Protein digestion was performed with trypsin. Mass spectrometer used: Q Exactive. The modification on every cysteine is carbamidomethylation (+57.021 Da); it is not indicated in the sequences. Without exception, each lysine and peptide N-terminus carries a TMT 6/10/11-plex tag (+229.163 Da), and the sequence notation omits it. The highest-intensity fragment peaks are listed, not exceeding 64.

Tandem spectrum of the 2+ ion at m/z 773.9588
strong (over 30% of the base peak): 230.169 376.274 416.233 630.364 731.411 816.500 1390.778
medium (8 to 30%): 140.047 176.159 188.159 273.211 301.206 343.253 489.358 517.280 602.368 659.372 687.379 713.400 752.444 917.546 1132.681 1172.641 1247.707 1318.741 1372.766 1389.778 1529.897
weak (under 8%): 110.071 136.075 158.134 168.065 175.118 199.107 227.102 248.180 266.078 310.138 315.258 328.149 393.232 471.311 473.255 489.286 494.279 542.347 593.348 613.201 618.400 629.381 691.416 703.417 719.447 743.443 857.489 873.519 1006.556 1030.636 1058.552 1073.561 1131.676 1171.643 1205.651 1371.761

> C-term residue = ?
K, that is, lysine.

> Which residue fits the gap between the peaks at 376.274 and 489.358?
They sit 113.084 apart, and that matches leucine or isoleucine (L/I) (residue mass 113.084).

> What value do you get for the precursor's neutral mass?
1545.903 Da, from (m/z − 1.00728) × 2.

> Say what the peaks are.
y1 = 376.274; y2 = 489.358; y3 = 618.400; y4 = 719.447; y5 = 816.500; y6 = 917.546; y7 = 1030.636; y8 = 1131.676; b1 = 301.206; b2 = 416.233; b3 = 517.280; b4 = 630.364; b5 = 731.411; b8 = 1058.552; b9 = 1171.643; b5-H2O = 713.400; a1 = 273.211; a3 = 489.286; a4 = 602.368; a5 = 703.417; internal TP = 199.107; internal PTE-H2O = 310.138; internal PTE = 328.149; tag ion = 230.169

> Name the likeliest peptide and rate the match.
ADTLTPTELK
ID confidence: 99%

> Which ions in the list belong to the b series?
b1, b2, b3, b4, b5, b8 and b9.

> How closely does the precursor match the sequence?
m/z (calc) = 773.9583; error = +0.7 ppm.